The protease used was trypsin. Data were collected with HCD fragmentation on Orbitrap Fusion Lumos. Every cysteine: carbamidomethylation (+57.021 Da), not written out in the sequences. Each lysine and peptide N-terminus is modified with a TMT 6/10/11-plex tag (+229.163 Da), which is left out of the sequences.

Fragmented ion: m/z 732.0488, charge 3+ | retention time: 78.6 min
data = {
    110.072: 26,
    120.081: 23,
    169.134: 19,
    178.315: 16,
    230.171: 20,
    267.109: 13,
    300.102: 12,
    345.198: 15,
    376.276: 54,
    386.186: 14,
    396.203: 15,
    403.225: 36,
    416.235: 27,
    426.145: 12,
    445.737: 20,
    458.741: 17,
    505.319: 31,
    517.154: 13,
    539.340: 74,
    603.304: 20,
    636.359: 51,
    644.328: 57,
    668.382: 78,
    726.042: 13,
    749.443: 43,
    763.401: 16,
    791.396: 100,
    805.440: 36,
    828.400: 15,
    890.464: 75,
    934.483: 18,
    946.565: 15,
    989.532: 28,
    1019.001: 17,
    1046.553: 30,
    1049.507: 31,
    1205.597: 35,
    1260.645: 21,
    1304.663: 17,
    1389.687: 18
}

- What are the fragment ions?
  immonium H = 110.072, immonium F = 120.081, cleaved tag = 230.171, internal EH = 267.109, b1 = 345.198, y1 = 376.276, y4^2+ = 403.225, b2 = 416.235, y5-H2O^2+ = 458.741, y2 = 539.340, y8^2+ = 603.304, b4 = 644.328, y3 = 668.382, prec-H2O^3+ = 726.042, a5 = 763.401, b5 = 791.396, y4 = 805.440, b13^2+ = 828.400, b6 = 890.464, y5 = 934.483, b7 = 989.532, b8 = 1046.553, y6 = 1049.507, y8 = 1205.597, b10 = 1260.645, y9 = 1304.663, b11 = 1389.687

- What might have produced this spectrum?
  1) DAPMFVVGVN[Deamidated]EHEYK (prob. 99%)

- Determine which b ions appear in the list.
  b1, b2, b4, b5, b6, b7, b8, b10, b11 and b13.

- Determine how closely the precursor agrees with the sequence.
  Theoretical m/z = 732.0467, thus error = +2.9 ppm.

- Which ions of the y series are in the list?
  y1, y2, y3, y4, y5, y6, y8 and y9.